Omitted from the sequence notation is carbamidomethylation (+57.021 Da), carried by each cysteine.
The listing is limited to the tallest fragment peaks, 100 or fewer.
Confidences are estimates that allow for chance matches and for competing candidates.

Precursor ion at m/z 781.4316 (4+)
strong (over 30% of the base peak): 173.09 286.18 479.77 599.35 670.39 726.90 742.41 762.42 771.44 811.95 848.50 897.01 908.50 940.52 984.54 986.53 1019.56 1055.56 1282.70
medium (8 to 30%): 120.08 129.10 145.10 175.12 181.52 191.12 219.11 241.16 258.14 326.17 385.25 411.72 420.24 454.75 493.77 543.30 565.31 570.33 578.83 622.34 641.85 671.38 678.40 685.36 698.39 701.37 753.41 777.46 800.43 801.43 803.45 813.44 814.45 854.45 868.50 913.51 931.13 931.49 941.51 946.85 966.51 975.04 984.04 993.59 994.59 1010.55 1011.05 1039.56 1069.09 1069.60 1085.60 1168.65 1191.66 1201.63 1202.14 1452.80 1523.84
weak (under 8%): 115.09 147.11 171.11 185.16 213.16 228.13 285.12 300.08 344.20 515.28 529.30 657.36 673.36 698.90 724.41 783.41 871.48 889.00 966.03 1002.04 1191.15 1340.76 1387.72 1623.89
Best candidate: TAIVDKNPFVASSGLVAGINLFHTAPEVVR
P(correct): 0.99
Precursor mass error: +1.6 ppm | Share of listed intensity explained: 72% | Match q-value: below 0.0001
Peak labels: 120.08 (F immonium), 145.10 (a2), 171.11 (internal VA), 173.09 (b2), 175.12 (y1), 185.16 (internal IV-CO), 213.16 (internal IV), 228.13 (internal IN), 258.14 (internal VAS), 286.18 (b3), 326.17 (internal PEV), 344.20 (internal PFV), 385.25 (b4), 411.72 (b8-NH3^2+), 420.24 (b8^2+), 454.75 (y8^2+), 493.77 (b9^2+), 543.30 (b10^2+), 578.83 (b11^2+), 599.35 (y5), 622.34 (b12^2+), 641.85 (y11^2+), 670.39 (y6), 685.36 (b14-H2O^2+), 698.39 (y12^2+), 724.41 (b7-H2O), 726.90 (y13^2+), 742.41 (b7), 762.42 (y14^2+), 771.44 (y7), 803.45 (y15-NH3^2+), 811.95 (y15^2+), 868.50 (y16^2+), 897.01 (y17^2+), 908.50 (y8), 940.52 (y18^2+), 975.04 (y19-H2O^2+), 984.04 (y19^2+), 984.54 (y19^2+ iso1), 986.53 (b9), 1010.55 (y20-H2O^2+), 1011.05 (y20-NH3^2+), 1019.56 (y20^2+), 1055.56 (y9), 1069.09 (y21^2+), 1069.60 (y21^2+ iso1), 1085.60 (b10), 1168.65 (y10), 1191.15 (y23^2+), 1191.66 (y23^2+ iso1), 1282.70 (y11), 1387.72 (b14), 1452.80 (y13), 1523.84 (y14)

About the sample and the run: This sample is of Toxoplasma gondii ME49 origin. Sample conditions: strain: ME49; extract: in-gel tryptic digest. The peptides result from digestion with trypsin. Run on Orbitrap Eclipse.